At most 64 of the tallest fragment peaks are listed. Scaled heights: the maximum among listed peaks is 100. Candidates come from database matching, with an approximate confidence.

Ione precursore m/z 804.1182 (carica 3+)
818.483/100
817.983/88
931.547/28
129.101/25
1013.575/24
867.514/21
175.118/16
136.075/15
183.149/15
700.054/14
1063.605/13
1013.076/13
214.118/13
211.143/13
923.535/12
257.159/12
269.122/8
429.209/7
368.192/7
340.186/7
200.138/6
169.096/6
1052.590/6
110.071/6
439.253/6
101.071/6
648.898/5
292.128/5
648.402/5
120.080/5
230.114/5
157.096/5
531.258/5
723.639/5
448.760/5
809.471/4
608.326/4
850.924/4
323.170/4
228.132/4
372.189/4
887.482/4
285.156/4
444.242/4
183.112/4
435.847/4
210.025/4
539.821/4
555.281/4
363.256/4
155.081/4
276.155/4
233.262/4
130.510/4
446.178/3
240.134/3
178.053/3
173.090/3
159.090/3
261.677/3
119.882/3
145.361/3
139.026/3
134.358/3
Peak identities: 101.07 (Imm-Q), 129.10 (a2), 136.08 (Imm-Y), 155.08 (internal-PG), 157.10 (b2), 173.09 (internal-AT), 175.12 (y1), 183.15 (internal-PI-CO), 200.14 (internal-QV-CO), 211.14 (internal-PI), 214.12 (b3), 228.13 (internal-QV), 230.11 (internal-GAT), 257.16 (a4), 285.16 (b4), 292.13 (internal-YQ), 340.19 (internal-PIE), 368.19 (b5-H2O), 439.25 (internal-VPIE), 531.26 (b6-H2O), 648.40 (y12++), 648.90 (y12++ 13C), 809.47 (y15-NH3++), 817.98 (y15++), 818.48 (y15++ 13C), 867.51 (y16++), 931.55 (y17++), 1013.08 (y18++), 1013.58 (y18++ 13C), 1063.61 (y19++)
Call: VGGATYQVPIEVKPGRANTLALR (prob. 90%)
PTMs: none
Elemental formula: C107H180N32O31
Monoisotopic mass: 2409.3492 Da
Share of listed intensity explained: 75%
Bonds covered: 9 of 22
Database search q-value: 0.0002
From protein: Small ribosomal subunit protein uS7 (rspG, Q9L0K4)
Neutral mass: 2409.333 Da

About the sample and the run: Biological source: Streptomyces coelicolor A3(2). Sample details: strain: A3(2); material: 70S ribosome fraction; genotype: wild type; treatment: untreated. Proteolysis: trypsin. These are HCD spectra acquired on Q Exactive.